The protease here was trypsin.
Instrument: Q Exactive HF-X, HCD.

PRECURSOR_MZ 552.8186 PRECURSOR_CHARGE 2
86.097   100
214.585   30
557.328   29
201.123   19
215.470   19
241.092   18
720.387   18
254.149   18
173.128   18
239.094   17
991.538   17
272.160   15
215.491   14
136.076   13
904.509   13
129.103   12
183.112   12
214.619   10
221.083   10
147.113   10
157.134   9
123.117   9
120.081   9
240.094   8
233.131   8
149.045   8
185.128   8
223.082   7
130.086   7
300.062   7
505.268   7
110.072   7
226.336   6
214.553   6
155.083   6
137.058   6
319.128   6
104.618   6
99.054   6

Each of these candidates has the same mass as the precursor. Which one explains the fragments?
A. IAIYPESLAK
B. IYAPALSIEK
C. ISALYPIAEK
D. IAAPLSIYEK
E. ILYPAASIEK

C (ISALYPIAEK).

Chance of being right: 99%
Annotated peaks: imm. L/I (86.097), y1-H2O (129.103), y1-NH3 (130.086), imm. Y (136.076), y1 (147.113), internal AL-CO (157.134), a2 (173.128), b2-H2O (183.112), internal AL (185.128), b2 (201.123), b3-H2O (254.149), b3 (272.160), y5 (557.328), y6 (720.387), y8 (904.509), y9 (991.538)